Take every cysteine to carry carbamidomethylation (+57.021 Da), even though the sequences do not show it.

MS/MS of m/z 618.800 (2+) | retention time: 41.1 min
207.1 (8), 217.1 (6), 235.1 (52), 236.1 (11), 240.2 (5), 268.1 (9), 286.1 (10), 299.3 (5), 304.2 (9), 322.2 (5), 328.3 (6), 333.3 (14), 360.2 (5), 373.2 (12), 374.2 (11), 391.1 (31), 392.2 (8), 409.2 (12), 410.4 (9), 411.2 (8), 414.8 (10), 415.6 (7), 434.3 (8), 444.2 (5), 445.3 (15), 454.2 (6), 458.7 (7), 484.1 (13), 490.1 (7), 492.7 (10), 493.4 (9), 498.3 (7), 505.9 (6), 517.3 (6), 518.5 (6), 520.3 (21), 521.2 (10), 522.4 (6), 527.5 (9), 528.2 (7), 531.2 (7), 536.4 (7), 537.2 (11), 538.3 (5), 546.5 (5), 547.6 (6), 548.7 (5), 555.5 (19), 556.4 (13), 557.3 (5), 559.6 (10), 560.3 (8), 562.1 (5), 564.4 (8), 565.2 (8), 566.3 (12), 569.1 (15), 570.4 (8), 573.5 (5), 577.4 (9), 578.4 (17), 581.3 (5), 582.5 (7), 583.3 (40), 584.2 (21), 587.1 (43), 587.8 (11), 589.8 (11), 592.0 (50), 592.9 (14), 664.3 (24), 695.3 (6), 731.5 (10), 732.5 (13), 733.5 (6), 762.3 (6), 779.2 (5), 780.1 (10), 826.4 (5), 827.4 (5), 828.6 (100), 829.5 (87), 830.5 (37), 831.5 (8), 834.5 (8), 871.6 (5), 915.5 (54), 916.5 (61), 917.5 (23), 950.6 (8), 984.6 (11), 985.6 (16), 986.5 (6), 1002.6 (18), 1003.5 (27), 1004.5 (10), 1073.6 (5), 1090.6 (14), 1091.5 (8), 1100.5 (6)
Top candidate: M[Oxidation]SSSPLPSTWK, confident
Chemical formula: C54H85N13O18S
Intensity explained: 29%
Backbone bonds with an ion: 7 of 10
Stretches of unproven order: M1-S2, L6-S8
Peaks accounted for: y2+ (333.3), y3+ (434.3), y6+ (731.5), y7+ (828.6), y7++ (414.8), y8+ (915.5), y9+ (1002.6), b2+ (235.1), b3+ (322.2), b4+ (409.2), b10+ (1090.6), y9-H2O+ (984.6), y9-NH3+ (985.6), b2-H2O+ (217.1), b3-H2O+ (304.2), b4-H2O+ (391.1), a2+ (207.1), b4-H2O+ isotope (392.2), y9-NH3+ isotope (986.5), b10+ isotope (1091.5)

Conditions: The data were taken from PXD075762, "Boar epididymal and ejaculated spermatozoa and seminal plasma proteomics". Species sampled: Sus scrofa domesticus. Experimental condition: strain: Pietrain; material: ejaculated spermatozoa; health: mature fertile; fraction: gel band 3; extract: SDS extraction, SDS-PAGE in-gel tryptic digest. Proteins were subjected to digestion with trypsin. Data were collected with CID fragmentation on LTQ Orbitrap Velos. Fragment tolerance: 0.5 m/z.